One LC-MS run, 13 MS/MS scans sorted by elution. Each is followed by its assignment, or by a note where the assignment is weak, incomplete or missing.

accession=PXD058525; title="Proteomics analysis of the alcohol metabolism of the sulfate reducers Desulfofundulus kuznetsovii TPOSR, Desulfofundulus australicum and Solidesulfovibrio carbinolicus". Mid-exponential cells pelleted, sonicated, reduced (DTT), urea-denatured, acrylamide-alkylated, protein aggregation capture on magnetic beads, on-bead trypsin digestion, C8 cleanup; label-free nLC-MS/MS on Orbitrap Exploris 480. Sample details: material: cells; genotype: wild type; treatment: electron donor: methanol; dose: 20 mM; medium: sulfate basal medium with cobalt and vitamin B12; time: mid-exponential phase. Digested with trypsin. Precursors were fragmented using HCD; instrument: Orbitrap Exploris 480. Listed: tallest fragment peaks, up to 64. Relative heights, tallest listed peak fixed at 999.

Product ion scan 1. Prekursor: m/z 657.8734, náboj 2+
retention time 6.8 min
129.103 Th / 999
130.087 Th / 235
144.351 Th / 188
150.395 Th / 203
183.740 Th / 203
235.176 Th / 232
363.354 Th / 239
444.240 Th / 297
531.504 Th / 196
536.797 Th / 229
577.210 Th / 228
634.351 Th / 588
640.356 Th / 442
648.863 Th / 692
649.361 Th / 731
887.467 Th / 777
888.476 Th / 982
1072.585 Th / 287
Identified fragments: none made
Best hit: none found

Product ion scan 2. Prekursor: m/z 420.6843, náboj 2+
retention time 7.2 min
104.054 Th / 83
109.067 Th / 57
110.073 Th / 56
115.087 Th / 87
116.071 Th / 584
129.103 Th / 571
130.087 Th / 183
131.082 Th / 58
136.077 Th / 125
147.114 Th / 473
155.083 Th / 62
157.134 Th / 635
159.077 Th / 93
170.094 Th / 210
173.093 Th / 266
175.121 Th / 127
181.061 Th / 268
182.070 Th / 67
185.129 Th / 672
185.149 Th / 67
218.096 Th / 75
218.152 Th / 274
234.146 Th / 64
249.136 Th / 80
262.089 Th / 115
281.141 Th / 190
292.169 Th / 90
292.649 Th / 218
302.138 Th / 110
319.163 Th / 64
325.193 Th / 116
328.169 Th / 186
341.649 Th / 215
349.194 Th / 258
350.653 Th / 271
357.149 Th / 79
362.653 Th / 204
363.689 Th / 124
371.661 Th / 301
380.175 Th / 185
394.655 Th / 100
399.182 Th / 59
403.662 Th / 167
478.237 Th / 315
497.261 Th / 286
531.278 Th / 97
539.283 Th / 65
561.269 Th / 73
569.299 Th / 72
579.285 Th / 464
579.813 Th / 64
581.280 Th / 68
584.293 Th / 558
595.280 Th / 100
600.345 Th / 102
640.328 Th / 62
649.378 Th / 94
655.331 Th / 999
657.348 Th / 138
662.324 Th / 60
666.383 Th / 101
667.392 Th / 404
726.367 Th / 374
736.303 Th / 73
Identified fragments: 147.114 (y1 +K), 218.152 (y2 +A), 349.194 (y3 +M), 478.237 (y4 +E), 579.285 (y5 +T), 262.089 (b2 +NM[Oxidation]), 129.103 (y1-H2O), 130.087 (y1-NH3), 561.269 (y5-H2O), 281.141 (y5-H2O^2+), 662.324 (y6-CH4SO), 104.054 (Imm-M)
Best hit: NM[Oxidation]TEMAK 90%
Calculated mass: 839.3517 Da

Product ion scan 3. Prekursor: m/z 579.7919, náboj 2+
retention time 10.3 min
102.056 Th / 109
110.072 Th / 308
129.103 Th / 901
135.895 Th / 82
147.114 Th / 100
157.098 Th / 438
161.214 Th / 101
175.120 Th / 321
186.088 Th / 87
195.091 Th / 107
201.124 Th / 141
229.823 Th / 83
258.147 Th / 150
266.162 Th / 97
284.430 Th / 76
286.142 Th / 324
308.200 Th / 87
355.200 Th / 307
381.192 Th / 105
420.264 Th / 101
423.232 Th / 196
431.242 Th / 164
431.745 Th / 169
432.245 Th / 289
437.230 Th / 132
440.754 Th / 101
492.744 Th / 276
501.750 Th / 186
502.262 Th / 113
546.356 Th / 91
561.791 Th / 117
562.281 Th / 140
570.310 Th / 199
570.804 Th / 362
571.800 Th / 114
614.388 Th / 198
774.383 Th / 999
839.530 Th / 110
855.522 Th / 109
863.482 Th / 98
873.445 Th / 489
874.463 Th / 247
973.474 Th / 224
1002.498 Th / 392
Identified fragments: none made
Best hit: not identified

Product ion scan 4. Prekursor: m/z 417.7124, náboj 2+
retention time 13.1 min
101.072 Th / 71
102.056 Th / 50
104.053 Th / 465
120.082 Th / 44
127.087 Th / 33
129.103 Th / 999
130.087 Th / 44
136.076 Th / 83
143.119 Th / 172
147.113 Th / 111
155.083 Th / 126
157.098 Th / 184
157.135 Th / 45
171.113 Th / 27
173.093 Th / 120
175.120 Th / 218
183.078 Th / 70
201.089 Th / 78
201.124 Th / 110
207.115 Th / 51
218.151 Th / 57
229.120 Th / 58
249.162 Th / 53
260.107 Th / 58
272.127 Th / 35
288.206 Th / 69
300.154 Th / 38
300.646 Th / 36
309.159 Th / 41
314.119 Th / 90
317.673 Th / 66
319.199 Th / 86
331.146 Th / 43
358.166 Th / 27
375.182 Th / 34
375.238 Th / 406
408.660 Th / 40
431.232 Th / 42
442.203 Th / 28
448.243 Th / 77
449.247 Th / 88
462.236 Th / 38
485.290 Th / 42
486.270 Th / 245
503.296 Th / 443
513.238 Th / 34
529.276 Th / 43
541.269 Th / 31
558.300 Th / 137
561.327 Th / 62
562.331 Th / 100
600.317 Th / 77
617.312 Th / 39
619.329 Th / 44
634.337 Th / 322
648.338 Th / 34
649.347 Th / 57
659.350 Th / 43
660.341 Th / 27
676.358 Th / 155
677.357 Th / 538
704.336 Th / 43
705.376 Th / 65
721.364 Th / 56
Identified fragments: 175.120 (y1 +R), 288.206 (y2 +L), 375.238 (y3 +S), 503.296 (y4 +Q), 634.337 (y5 +M), 317.673 (y5^2+), 705.376 (y6 +A), 201.089 (b2 +EA), 485.290 (y4-H2O), 486.270 (y4-NH3), 617.312 (y5-NH3), 309.159 (y5-NH3^2+), 183.078 (b2-H2O), 314.119 (b3-H2O), 102.056 (a1), 173.093 (a2), 331.146 (int(AMQ)), 101.072 (Imm-Q), 104.053 (Imm-M)
Best hit: EAMQSLR 98%
Calculated mass: 833.4065 Da

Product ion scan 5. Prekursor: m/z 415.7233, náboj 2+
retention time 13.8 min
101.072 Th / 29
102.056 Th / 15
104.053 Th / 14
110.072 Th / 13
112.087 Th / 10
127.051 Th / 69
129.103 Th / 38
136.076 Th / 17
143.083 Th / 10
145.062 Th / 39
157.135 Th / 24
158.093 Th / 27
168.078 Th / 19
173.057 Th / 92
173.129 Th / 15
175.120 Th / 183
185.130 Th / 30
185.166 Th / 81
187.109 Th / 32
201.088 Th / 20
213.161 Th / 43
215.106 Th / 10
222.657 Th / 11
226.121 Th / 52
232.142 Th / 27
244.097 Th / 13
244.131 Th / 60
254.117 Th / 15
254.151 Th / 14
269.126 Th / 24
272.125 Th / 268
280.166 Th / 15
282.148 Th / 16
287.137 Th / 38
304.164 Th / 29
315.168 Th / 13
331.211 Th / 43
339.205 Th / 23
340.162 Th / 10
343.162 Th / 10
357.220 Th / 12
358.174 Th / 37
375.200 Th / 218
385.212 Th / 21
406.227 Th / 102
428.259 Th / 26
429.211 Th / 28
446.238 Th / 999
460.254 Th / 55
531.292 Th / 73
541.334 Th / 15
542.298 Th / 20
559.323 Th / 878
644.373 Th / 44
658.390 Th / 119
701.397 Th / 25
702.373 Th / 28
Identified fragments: 175.120 (y1 +R), 304.164 (y2 +E), 375.200 (y3 +A), 446.238 (y4 +A), 559.323 (y5 +L), 280.166 (y5^2+), 658.390 (y6 +V), 173.057 (b2 +GD), 272.125 (b3 +V), 385.212 (b4 +L), 158.093 (y1-NH3), 287.137 (y2-NH3), 358.174 (y3-NH3), 429.211 (y4-NH3), 215.106 (y4-NH3^2+), 542.298 (y5-NH3), 254.117 (b3-H2O), 145.062 (a2), 244.131 (a3), 143.083 (int(AA)), 157.135 (int(LA-CO)), 185.130 (int(LA)), 185.166 (int(VL-CO)), 201.088 (int(AE)), 213.161 (int(VL)), 102.056 (Imm-E), 112.087 (Imm-R-NH3)
Best hit: GDVLAAER 95%
Calculated mass: 829.4294 Da

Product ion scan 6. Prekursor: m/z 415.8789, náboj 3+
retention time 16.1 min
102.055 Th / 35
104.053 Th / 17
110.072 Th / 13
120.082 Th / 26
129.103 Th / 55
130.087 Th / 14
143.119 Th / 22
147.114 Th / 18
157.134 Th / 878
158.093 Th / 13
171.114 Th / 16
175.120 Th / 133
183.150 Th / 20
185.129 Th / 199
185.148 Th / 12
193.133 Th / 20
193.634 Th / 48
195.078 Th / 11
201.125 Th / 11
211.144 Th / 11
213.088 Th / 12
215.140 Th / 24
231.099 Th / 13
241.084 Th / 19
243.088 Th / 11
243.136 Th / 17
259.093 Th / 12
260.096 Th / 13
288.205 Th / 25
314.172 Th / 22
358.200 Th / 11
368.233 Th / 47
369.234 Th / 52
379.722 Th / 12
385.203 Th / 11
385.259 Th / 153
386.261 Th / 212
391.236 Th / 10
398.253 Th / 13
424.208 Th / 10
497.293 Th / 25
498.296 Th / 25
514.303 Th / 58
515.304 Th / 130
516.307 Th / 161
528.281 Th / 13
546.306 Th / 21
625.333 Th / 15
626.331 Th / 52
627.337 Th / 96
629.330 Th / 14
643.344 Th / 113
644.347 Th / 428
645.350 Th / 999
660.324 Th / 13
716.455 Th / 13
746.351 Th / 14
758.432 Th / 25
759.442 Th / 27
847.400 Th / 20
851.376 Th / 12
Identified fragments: none made
Best hit: no peptide assigned

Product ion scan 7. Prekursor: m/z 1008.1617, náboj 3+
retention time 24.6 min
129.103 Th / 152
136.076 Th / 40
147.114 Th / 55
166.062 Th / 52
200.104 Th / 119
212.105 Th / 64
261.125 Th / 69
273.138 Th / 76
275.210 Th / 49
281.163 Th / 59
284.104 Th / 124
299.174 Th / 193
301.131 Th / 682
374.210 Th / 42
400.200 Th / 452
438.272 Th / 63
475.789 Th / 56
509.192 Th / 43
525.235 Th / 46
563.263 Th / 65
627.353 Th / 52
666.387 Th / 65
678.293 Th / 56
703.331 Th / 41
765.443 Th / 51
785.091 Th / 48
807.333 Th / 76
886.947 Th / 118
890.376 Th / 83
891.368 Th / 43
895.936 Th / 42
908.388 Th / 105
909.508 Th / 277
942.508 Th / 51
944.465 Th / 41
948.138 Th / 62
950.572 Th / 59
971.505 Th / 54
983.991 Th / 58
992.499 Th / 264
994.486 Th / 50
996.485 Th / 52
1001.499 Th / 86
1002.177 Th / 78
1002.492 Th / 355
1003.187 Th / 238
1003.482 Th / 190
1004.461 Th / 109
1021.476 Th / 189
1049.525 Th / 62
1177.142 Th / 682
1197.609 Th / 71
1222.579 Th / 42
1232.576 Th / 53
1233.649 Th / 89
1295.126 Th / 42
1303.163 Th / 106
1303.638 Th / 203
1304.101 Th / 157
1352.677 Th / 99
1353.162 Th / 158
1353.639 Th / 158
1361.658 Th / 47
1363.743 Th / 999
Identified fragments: none made
Best hit: no reliable match

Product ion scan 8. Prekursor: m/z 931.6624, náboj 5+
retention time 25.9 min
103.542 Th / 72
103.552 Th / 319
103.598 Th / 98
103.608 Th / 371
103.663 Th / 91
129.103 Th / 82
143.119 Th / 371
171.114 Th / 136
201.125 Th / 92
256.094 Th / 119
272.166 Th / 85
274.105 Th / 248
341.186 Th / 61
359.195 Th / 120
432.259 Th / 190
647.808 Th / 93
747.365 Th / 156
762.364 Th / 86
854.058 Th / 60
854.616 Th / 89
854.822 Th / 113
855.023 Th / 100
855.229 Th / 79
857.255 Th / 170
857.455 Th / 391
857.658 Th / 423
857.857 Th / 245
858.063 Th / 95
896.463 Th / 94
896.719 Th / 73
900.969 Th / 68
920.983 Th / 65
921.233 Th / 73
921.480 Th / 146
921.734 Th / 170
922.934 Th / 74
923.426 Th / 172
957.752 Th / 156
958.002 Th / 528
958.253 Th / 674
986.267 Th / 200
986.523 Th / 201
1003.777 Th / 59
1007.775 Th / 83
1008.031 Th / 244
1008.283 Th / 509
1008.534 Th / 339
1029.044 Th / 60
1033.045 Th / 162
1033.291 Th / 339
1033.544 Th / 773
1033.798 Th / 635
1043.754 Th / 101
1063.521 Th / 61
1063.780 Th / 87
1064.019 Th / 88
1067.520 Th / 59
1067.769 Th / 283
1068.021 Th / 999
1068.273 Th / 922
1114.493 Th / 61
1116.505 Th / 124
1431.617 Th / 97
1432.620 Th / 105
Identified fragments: none made
Best hit: no reliable match

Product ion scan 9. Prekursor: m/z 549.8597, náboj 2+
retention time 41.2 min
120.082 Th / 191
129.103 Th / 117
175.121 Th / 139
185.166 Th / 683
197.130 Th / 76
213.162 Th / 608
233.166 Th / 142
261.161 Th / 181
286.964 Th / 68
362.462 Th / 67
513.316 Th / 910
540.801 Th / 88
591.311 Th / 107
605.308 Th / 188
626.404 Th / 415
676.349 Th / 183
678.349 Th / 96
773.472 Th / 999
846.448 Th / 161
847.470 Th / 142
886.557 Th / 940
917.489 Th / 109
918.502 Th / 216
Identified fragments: 175.121 (y1 +R), 513.316 (y4 +PQL), 626.404 (y5 +L), 773.472 (y6 +F), 886.557 (y7 +I), 213.162 (b2 +LV), 185.166 (a2), 233.166 (int(IF-CO)), 261.161 (int(IF)), 120.082 (Imm-F)
Best hit: LVIFLPQLR 95%
Calculated mass: 1097.6961 Da

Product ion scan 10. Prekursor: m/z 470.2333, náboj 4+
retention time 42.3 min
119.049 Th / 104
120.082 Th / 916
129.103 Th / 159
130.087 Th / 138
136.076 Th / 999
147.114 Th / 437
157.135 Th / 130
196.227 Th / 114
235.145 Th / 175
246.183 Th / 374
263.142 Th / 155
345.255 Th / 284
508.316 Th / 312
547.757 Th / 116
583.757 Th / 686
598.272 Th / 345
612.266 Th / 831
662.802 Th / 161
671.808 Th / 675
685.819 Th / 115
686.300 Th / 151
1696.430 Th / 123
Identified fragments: none made
Best hit: unidentified

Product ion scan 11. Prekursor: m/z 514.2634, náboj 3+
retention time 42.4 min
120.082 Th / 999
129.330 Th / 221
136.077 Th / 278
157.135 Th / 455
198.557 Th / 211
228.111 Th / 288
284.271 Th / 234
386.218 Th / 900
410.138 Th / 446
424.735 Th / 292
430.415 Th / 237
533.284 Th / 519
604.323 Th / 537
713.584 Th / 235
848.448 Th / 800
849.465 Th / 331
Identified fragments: 386.218 (y3 +PNR), 533.284 (y4 +F), 604.323 (y5 +A), 848.448 (y7 +PF), 157.135 (a2), 410.138 (int(YMD)), 120.082 (Imm-F), 136.077 (Imm-Y)
Best hit: ALYMDVPFAFPNR 90%
Calculated mass: 1539.7544 Da

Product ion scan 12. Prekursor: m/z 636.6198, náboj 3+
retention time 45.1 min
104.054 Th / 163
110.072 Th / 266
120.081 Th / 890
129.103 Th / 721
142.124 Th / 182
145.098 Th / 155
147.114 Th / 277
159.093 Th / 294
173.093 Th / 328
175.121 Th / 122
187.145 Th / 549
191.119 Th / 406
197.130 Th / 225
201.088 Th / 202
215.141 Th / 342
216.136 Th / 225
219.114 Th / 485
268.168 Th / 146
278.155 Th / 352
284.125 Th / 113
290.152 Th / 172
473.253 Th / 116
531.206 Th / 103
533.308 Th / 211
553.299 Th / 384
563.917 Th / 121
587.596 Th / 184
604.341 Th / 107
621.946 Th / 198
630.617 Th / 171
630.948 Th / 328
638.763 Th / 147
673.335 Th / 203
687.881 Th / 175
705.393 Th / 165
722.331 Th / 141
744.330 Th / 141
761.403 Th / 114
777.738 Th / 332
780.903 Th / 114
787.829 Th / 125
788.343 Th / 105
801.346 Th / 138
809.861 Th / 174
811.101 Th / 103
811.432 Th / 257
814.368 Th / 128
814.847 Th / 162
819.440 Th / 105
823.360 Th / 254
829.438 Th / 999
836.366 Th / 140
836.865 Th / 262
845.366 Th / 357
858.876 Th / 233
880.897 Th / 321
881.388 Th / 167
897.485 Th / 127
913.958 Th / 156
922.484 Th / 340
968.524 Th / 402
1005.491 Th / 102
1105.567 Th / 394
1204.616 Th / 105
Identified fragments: none made
Best hit: unknown

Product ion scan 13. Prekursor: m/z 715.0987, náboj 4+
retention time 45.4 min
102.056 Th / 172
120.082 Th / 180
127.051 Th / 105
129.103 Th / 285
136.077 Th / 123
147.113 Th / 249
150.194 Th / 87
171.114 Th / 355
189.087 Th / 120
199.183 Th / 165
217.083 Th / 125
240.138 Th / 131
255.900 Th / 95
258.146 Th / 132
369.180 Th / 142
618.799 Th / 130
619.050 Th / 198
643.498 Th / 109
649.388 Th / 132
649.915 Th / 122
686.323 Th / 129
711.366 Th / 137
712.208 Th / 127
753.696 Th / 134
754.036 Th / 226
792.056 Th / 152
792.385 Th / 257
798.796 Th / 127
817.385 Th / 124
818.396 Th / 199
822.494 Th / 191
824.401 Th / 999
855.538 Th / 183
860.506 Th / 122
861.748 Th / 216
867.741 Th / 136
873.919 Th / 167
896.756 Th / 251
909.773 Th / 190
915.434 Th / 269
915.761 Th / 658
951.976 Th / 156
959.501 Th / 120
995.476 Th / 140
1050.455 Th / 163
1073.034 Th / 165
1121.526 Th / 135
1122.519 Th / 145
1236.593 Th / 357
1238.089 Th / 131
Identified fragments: none made
Best hit: unknown